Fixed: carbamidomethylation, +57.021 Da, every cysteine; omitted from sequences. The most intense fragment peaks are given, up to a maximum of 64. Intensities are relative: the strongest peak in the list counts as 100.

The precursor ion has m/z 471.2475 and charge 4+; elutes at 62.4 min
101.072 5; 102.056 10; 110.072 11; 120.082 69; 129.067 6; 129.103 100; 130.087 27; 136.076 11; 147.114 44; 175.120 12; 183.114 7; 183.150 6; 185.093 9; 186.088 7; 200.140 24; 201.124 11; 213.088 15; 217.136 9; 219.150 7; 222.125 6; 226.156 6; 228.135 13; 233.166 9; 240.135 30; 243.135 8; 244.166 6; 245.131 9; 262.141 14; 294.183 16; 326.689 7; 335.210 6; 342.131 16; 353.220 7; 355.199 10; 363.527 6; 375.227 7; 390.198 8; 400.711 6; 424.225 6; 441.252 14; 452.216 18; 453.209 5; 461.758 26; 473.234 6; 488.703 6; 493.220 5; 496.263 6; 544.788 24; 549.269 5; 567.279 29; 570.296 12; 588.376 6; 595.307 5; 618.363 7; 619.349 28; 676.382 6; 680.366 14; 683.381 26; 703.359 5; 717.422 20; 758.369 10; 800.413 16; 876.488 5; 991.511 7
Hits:
  KPEDPINPDEKPFLDK [99%]
Modifications: none
Chemical formula: C85H132N20O28
Matched intensity: 50%
Bonds covered: 11 of 15
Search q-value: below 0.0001
Protein: RNA methyltransferase (CAALFM_C403780CA, A0A1D8PLX3)
Position in protein: 417-432
Organism: Candida albicans
Measured neutral mass: 1880.961 Da
Stretches of unproven order: K1-P2, D4-P5, E10-K11, P12-F13
Assignments:
101.072 5 [?]; 102.056 10 [E immonium]; 110.072 11 [?]; 120.082 69 [F immonium]; 129.067 6 [?]; 129.103 100 [y_1-H2O]; 130.087 27 [y_1-NH3]; 136.076 11 [?]; 147.114 44 [y_1]; 175.120 12 [?]; 183.114 7 [?]; 183.150 6 [?]; 185.093 9 [?]; 186.088 7 [?]; 200.140 24 [?]; 201.124 11 [?]; 213.088 15 [?]; 217.136 9 [?]; 219.150 7 [?]; 222.125 6 [?]; 226.156 6 [b_2]; 228.135 13 [?]; 233.166 9 [?]; 240.135 30 [?]; 243.135 8 [?]; 244.166 6 [?]; 245.131 9 [?]; 262.141 14 [y_2]; 294.183 16 [?]; 326.689 7 [?]; 335.210 6 [?]; 342.131 16 [int PED]; 353.220 7 [?]; 355.199 10 [b_3]; 363.527 6 [y_9+++]; 375.227 7 [y_3]; 390.198 8 [?]; 400.711 6 [?]; 424.225 6 [?]; 441.252 14 [?]; 452.216 18 [b_4-H2O]; 453.209 5 [?]; 461.758 26 [?]; 473.234 6 [?]; 488.703 6 [?]; 493.220 5 [?]; 496.263 6 [y_8++]; 544.788 24 [y_9++]; 549.269 5 [b_5-H2O]; 567.279 29 [b_5]; 570.296 12 [?]; 588.376 6 [?]; 595.307 5 [?]; 618.363 7 [?]; 619.349 28 [y_5]; 676.382 6 [?]; 680.366 14 [b_6]; 683.381 26 [?]; 703.359 5 [?]; 717.422 20 [?]; 758.369 10 [?]; 800.413 16 [?]; 876.488 5 [y_7]; 991.511 7 [y_8]

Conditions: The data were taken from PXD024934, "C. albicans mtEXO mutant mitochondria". Organism: Candida albicans. Experimental condition: material: isolated mitochondria; extract: FASP trypsin digest. Proteins were proteolysed with trypsin. Instrument = LTQ Orbitrap Elite; fragmentation = HCD.